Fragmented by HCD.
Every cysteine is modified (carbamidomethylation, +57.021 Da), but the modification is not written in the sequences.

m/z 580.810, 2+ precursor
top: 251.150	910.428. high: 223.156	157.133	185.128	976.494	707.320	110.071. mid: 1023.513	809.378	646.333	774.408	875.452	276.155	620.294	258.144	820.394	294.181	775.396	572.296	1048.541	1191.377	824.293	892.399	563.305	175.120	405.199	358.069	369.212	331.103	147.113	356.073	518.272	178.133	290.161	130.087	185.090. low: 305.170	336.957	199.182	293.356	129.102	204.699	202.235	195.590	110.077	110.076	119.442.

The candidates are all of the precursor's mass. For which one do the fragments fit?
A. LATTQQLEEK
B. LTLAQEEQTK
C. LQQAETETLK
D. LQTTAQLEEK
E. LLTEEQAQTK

A
Matched b and y ions by option: 9 for A, 1 for B, 1 for C, 5 for D and 1 for E.

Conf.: very high, 99%
Explained peaks: 129.102 (y1-H2O); 130.087 (y1-NH3); 147.113 (y1); 157.133 (a2); 185.128 (b2); 258.144 (y2-H2O); 276.155 (y2); 369.212 (b4-H2O); 405.199 (y3); 518.272 (y4); 572.296 (precursor-NH3 2+); 646.333 (y5); 774.408 (y6); 875.452 (y7); 976.494 (y8)